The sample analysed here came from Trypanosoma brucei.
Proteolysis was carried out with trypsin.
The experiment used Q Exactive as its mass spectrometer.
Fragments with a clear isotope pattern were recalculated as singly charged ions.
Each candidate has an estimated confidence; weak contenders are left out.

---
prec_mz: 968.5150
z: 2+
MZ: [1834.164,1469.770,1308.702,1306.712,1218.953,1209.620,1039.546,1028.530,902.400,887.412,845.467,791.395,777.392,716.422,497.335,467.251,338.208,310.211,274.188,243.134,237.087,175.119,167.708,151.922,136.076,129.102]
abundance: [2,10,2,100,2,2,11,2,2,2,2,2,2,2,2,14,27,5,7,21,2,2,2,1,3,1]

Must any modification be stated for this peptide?
Yes, the peptide is modified: cyclisation to pyroglutamate on the N-terminus.

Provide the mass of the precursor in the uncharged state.
1935.015 Da, i.e. (m/z − 1.00728) × 2.

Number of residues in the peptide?
Its length is 17 residues.

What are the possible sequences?
* (pyro)-QLIEYPGLGHEVLTEVR (confidence 99%)

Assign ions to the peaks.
{"imm(Y)": 136.076, "y1": 175.119, "IE internal": 243.134, "y2": 274.188, "a3": 310.211, "b3": 338.208, "b4": 467.251, "y6": 716.422, "y14-NH3^2": 791.395, "y7": 845.467, "y9": 1039.546, "y12": 1306.712, "y13": 1469.770}

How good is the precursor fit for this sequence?
Calculated m/z: 968.5124; error: +2.7 ppm.

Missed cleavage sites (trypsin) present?
None were missed.

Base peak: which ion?
m/z 1306.712, ion y12, the last 12 residues (PGLGHEVLTEVR), charge 1+.